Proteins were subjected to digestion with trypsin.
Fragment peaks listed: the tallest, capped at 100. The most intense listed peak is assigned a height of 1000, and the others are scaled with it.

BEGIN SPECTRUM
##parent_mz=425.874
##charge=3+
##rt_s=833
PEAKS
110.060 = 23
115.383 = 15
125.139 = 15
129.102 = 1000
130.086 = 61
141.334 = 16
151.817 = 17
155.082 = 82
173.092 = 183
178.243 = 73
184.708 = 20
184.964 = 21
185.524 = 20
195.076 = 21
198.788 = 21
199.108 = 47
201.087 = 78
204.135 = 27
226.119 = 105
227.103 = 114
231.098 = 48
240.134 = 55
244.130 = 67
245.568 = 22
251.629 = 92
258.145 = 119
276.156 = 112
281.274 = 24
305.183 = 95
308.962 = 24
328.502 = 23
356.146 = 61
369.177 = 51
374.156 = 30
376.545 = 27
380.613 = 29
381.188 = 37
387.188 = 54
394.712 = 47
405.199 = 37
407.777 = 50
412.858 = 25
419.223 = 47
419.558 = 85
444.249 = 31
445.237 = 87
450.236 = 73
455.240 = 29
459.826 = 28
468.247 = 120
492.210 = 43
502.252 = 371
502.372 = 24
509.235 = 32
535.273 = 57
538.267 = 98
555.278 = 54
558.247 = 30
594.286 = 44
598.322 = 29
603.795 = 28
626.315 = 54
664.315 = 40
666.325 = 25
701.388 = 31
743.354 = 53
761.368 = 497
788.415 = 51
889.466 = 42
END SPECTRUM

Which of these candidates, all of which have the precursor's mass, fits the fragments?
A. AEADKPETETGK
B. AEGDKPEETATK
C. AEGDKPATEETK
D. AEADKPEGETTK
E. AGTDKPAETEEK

A (AEADKPETETGK).

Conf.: confident, 99%
Peak annotations: 129.102 (y1-H2O) | 130.086 (y1-NH3) | 173.092 (a2) | 201.087 (b2) | 204.135 (y2) | 244.130 (a3) | 305.183 (y3) | 381.188 (y7(2+)) | 445.237 (y8(2+)) | 535.273 (y5) | 538.267 (y10(2+)) | 594.286 (b6-H2O) | 664.315 (y6) | 743.354 (y7-H2O) | 761.368 (y7) | 889.466 (y8)